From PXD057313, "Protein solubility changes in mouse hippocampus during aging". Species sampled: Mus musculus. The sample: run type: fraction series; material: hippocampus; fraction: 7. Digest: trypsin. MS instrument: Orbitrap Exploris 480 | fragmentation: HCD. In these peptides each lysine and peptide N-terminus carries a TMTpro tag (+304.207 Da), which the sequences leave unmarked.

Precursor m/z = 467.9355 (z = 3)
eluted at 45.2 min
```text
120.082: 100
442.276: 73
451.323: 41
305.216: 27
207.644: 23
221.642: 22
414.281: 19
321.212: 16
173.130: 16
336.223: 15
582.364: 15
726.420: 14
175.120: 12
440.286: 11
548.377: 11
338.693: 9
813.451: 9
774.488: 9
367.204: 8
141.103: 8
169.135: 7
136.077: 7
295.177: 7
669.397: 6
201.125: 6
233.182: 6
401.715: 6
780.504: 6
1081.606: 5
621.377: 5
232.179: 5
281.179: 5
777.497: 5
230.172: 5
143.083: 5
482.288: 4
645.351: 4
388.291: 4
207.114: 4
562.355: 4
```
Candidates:
1. HFSGSMK (confident, 99%)
Modified residues: only the fixed ones
Formula: C50[13C]14H102N12[15N]4O16S
Share of listed intensity explained: 63%
Backbone bonds with an ion: 6 of 6
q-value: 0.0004
Source protein: Nesprin-1 (Syne1, Q6ZWR6)
Observed mass: 1400.785 Da
Order taken from the database: none
Peak assignments:
| m/z | ion |
|---|---|
| 451.323 | y1 +K |
| 582.364 | y2 +M |
| 669.397 | y3 +S |
| 726.420 | y4 +G |
| 813.451 | y5 +S |
| 442.276 | b1 +H |
| 221.642 | b1++ |
| 295.177 | b2++ +F |
| 338.693 | b3++ +S |
| 367.204 | b4++ +G |
| 401.715 | b5-H2O++ |
| 414.281 | a1 |
| 120.082 | Imm-F |
| 305.216 | intact tag |